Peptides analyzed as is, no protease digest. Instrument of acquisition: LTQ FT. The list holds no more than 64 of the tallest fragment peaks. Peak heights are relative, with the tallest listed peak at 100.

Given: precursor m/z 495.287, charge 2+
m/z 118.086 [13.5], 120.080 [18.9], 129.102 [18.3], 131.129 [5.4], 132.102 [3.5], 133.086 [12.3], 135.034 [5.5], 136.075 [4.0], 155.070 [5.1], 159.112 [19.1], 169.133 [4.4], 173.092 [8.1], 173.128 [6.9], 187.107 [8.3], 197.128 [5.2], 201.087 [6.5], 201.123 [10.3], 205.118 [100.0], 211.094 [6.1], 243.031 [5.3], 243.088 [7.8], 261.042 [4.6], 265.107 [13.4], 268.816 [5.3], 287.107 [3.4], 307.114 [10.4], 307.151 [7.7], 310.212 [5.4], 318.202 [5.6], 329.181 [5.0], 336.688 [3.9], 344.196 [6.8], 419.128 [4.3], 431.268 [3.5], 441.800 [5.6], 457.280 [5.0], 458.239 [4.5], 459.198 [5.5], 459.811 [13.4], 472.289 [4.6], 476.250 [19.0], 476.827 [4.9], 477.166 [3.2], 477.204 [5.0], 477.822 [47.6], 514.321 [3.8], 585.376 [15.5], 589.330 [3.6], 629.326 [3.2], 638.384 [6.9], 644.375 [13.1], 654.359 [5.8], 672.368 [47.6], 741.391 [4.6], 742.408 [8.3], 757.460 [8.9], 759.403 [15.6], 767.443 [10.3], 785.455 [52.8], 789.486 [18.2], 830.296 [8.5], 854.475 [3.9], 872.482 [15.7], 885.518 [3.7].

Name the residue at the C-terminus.
That is valine (V).

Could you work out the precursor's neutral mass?
Neutral mass = 2 × (m/z − 1.00728) = 988.559 Da.

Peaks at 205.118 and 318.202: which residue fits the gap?
The distance between the peaks is 113.084, which fits the residue mass of leucine or isoleucine (L/I), 113.084.

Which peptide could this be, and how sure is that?
1. AEKFPVISV 0.99

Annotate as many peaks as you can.
118.086: y(1)
120.080: Imm-F
169.133: int(PV-CO)
173.092: a(2)
173.128: int(IS-CO)
187.107: y(2)-H2O
197.128: int(PV)
201.087: b(2)
201.123: int(IS)
205.118: y(2)
310.212: int(PVI)
318.202: y(3)
329.181: b(3)
336.688: b(6) 2+
344.196: int(FPV)
457.280: int(FPVI)
458.239: b(4)-H2O
472.289: int(KFPV)
476.250: b(4)
514.321: y(5)
644.375: a(6)
654.359: b(6)-H2O
672.368: b(6)
757.460: a(7)
767.443: b(7)-H2O
785.455: b(7)
789.486: y(7)
854.475: b(8)-H2O
872.482: b(8)

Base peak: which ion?
The ion observed at m/z 205.118 is y(2). It represents the last 2 residues (SV), charge 1+.

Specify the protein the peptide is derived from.
Sorting nexin-18 (SNX18, Q96RF0), residues 324 to 332.

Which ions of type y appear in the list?
y1, y2, y3, y5 and y7.